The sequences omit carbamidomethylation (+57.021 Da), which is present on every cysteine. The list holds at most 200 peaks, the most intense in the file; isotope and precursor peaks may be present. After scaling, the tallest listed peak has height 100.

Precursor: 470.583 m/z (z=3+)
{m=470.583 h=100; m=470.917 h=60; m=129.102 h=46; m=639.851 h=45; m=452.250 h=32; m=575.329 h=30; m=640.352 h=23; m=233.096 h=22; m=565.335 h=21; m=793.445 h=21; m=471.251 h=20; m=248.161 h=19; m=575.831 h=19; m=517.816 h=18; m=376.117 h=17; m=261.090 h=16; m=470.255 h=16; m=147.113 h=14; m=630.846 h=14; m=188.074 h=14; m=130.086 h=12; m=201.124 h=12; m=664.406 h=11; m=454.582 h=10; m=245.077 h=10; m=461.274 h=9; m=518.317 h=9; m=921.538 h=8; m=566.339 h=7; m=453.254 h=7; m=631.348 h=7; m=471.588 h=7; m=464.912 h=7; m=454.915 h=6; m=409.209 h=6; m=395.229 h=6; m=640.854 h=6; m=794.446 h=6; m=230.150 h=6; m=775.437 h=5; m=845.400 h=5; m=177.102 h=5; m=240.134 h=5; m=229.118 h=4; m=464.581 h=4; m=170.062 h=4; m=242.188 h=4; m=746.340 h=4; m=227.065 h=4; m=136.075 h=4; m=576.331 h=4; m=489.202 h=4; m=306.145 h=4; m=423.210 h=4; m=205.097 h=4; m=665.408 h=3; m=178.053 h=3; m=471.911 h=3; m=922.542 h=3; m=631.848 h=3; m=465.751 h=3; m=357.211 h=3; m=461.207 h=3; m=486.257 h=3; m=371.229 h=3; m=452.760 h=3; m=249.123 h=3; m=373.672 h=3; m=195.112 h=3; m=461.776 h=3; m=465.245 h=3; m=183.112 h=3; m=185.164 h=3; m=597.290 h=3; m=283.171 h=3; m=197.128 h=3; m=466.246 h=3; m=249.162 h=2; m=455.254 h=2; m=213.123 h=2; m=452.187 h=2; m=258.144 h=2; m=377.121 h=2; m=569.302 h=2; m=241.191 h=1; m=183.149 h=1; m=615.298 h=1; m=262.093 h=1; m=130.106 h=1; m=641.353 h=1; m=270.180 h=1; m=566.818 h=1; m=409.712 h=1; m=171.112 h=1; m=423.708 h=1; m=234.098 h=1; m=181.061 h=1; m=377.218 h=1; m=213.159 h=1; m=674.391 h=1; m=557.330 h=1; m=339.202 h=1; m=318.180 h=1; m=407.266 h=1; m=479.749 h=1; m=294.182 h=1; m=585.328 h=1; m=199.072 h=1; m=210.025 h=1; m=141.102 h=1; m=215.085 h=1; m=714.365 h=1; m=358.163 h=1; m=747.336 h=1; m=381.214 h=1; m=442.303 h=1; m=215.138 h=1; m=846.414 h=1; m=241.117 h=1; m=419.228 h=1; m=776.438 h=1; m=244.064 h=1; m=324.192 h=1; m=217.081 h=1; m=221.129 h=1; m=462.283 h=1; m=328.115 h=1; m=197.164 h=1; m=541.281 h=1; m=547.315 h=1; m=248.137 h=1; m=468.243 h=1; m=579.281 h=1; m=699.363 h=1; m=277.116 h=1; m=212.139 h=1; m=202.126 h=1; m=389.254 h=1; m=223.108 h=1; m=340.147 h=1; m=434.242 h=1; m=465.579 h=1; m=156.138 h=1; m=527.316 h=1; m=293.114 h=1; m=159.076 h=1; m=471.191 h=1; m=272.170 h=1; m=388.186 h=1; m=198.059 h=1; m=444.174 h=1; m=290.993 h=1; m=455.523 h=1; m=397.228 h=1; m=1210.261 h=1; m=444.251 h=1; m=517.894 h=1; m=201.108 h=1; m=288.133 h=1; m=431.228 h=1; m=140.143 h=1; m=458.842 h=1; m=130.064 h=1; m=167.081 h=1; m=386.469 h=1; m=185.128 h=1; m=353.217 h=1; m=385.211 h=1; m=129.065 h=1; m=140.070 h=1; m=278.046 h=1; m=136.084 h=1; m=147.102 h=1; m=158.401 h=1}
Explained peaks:
147.113 y1 +K
248.161 y2 +T
395.229 y3 +F
452.250 y4 +G
565.335 y5 +L
283.171 y5++
664.406 y6 +V
793.445 y7 +E
397.228 y7++
921.538 y8 +K
461.274 y8++
517.816 y9++ +I
575.329 y10++ +D
639.851 y11++ +E
261.090 b2 +ME
376.117 b3 +D
489.202 b4 +I
746.340 b6 +KE
373.672 b6++
845.400 b7 +V
423.210 b7++
479.749 b8++ +L
129.102 y1-H2O
130.086 y1-NH3
230.150 y2-H2O
377.218 y3-H2O
434.242 y4-H2O
324.192 y6-NH3++
775.437 y7-H2O
452.760 y8-NH3++
566.818 y10-NH3++
630.846 y11-H2O++
233.096 a2
461.207 a4
464.581 precursor-H2O+++
464.912 precursor-NH3+++
470.583 precursor+++
171.112 internal LG
177.102 internal GF-CO
185.164 internal VL-CO
201.124 internal DI-CO
205.097 internal GF
213.159 internal VL
217.081 internal ED-CO
221.129 internal FT-CO
227.065 internal ED-H2O
229.118 internal DI
240.134 internal KE-H2O
242.188 internal IK
245.077 internal ED
249.123 internal FT
258.144 internal KE
270.180 internal VLG
288.133 internal GFT-H2O
306.145 internal GFT
318.180 internal LGF
353.217 internal IKE-H2O
357.211 internal DIK
358.163 internal EDI
371.229 internal IKE
419.228 internal LGFT
486.257 internal EDIK
130.106 y1-H2O 13C
202.126 internal DI-CO 13C
234.098 a2 13C
249.162 y2 13C
262.093 b2 13C
377.121 b3 13C
423.708 b7++ 13C
453.254 y4 13C
461.776 y8++ 13C
465.245 precursor-NH3+++ 13C
465.579 precursor-NH3+++ 13C2
470.917 precursor+++ 13C
471.251 precursor+++ 13C2
471.588 precursor+++ 13C3
518.317 y9++ 13C
566.339 y5 13C
575.831 y10++ 13C
576.331 y10++ 13C2
631.348 y11-H2O++ 13C
631.848 y11-H2O++ 13C2
640.352 y11++ 13C
640.854 y11++ 13C2
641.353 y11++ 13C3
665.408 y6 13C
776.438 y7-H2O 13C
794.446 y7 13C
922.542 y8 13C
Best candidate: MEDIKEVLGFTK (firm)
Modified residues: none
Formula: C63H104N14O20S
Theoretical neutral mass: 1408.7272 Da
Bonds covered: 11 of 11
Protein: Uncharacterized protein DDB_G0290685 (DDB_G0290685, Q54G14)
Organism: Dictyostelium discoideum

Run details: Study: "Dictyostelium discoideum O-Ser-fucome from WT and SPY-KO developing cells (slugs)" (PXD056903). The biological material was derived from Dictyostelium discoideum. Conditions of this sample: strain: AX3; genotype: wild type; treatment: immunoprecipitation with anti-O-Ser-fucose antibody; extract: anti-FOS immunoprecipitate. Digested with trypsin. The fragmentation method was HCD, and the measurements were made on Q Exactive Plus.